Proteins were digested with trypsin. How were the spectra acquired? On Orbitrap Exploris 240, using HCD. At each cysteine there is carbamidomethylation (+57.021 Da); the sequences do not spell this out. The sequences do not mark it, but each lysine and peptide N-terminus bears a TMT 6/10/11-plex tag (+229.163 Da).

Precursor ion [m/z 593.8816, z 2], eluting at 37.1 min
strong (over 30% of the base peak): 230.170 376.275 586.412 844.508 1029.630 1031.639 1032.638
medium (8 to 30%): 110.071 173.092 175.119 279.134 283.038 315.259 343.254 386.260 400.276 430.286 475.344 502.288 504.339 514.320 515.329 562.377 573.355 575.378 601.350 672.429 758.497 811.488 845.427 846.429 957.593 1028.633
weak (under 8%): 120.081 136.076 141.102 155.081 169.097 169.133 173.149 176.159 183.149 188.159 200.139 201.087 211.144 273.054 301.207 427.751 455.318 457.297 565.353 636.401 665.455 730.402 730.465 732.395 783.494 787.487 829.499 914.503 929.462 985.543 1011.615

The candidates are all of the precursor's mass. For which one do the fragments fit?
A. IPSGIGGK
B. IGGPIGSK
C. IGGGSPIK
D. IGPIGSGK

The peptide is IGGGSPIK (C). Matched b and y ions stand at 4 for A, 8 for B, 11 for C and 6 for D.

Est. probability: 99%
Marked peaks: whole tag = 230.170; a1 = 315.259; b1 = 343.254; y1 = 376.275; b2 = 400.276; b3 = 457.297; b4 = 514.320; a5 = 573.355; y3 = 586.412; b5 = 601.350; y5 = 730.465; a7 = 783.494; y6 = 787.487; b7 = 811.488; y7 = 844.508